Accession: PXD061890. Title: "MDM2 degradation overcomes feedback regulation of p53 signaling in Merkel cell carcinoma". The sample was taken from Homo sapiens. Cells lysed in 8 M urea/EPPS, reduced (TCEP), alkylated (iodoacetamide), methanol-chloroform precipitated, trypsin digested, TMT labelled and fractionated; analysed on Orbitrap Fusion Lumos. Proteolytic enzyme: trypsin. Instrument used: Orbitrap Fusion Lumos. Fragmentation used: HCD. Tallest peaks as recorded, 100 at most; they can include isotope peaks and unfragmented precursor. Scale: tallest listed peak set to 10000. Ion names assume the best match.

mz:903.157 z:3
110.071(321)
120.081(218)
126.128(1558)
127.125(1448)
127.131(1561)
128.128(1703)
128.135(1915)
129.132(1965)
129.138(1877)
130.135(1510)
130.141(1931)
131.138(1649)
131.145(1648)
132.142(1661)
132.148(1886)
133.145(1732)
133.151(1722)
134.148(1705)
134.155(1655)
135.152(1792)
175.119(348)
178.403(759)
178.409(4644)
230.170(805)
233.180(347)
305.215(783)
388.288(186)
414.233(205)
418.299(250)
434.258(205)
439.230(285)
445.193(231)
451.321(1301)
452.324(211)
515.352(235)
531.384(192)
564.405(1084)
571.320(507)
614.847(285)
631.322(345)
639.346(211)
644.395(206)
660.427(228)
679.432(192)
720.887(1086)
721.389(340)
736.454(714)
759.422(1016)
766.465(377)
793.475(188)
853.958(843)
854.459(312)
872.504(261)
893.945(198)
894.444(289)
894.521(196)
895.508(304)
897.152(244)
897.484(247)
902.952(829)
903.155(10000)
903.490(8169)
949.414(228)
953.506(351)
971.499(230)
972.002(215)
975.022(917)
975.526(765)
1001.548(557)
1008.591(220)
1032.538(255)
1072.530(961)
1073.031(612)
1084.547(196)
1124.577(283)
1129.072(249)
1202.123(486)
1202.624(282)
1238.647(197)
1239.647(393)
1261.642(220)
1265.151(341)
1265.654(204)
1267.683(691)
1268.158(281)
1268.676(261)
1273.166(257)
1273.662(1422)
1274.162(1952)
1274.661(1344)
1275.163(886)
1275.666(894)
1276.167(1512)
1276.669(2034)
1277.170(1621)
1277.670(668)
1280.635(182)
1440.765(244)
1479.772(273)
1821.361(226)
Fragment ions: 451.32: y1, 564.41: y2, 679.43: y3, 766.47: y4, 895.51: y5, 1008.59: y6, 1267.68: y8, 1479.77: y10, 853.96: y12++, 975.02: y14++, 1032.54: y15++, 515.35: b2, 644.40: b3, 759.42: b4, 872.50: b5, 1001.55: b6, 614.85: b8++, 1440.77: b10, 720.89: b10++, 971.50: b14++, 1072.53: b16++, 1129.07: b17++, 897.15: prec-H2O+++, 903.16: prec+++, 445.19: int. LESD, 305.22: whole tag, 126.13: reporter ion, 127.13: reporter ion, 127.13: reporter ion, 128.13: reporter ion, 128.14: reporter ion, 129.13: reporter ion, 129.14: reporter ion, 130.14: reporter ion, 130.14: reporter ion, 131.14: reporter ion, 131.15: reporter ion, 132.14: reporter ion, 132.15: reporter ion, 133.15: reporter ion, 133.15: reporter ion, 134.15: reporter ion, 134.16: reporter ion, 135.15: reporter ion, 452.32: y1 isotope, 721.39: b10++ isotope, 854.46: y12++ isotope, 897.48: prec-H2O+++ isotope, 903.49: prec+++ isotope, 972.00: b14++ isotope, 975.53: y14++ isotope, 1073.03: b16++ isotope, 1268.68: y8 isotope
Candidates, best first:
1. [TMTpro]-PLEDIEARPDMQLESDLK[TMTpro] (confidence 99%)
Monoisotopic mass: 2706.4395 Da; Bonds covered: 13 of 17; Taxon: Homo sapiens; Measured neutral mass: 2706.449 Da